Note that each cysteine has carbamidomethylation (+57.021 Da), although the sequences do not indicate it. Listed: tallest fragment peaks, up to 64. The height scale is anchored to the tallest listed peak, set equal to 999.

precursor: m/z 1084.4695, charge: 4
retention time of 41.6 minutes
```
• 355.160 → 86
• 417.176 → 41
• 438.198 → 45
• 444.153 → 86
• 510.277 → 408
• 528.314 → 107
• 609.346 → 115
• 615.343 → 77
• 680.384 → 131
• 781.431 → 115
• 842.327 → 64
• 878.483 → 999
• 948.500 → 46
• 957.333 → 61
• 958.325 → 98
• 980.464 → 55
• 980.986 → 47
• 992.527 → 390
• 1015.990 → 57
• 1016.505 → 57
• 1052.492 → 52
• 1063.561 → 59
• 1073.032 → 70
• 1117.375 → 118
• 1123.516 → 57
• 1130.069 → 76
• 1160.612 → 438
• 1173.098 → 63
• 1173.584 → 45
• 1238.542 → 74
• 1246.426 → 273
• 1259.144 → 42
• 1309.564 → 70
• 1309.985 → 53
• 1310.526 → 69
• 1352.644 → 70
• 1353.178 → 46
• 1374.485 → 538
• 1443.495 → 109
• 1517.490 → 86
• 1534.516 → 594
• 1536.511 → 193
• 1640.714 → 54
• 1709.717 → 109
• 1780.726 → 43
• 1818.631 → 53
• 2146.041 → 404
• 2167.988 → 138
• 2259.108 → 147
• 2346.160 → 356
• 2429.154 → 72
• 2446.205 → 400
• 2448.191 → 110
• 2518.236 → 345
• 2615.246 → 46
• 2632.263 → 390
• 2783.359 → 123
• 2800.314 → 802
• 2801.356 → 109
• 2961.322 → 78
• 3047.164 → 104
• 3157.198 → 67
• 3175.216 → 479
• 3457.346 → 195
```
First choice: (+43.01)-STWCQHDCEQCPADATSLNASRPCGNQPANPTAVPTHR
Chance of being right: 0.35
Fragment annotation: int. PADA (355.160), int. CPAD (444.153), y4 (510.277), y5 (609.346), y6 (680.384), y7 (781.431), y8 (878.483), y18++ (980.464), y9 (992.527), y19++ (1015.990), y10 (1063.561), y20++ (1073.032), y11 (1160.612), y22++ (1173.098), y24++ (1259.144), b11-H2O (1517.490), b14 (1818.631), y23-NH3 (2429.154), y23 (2446.205), y25-NH3 (2615.246), y25 (2632.263), y27-NH3 (2783.359), y27 (2800.314), b26 (3047.164), b27-H2O (3157.198), b27 (3175.216), b30 (3457.346)

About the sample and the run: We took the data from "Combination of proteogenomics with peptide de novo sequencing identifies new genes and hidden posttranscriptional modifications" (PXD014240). The biological source of the sample is Sordaria macrospora. Conditions of this sample: strain: R19027 (wild type); genotype: wild type; genome: PRJNA391581; material: mycelium; time: 7 days; medium: BMM liquid medium; method: trypsin digestion, pH 8. enzyme=trypsin.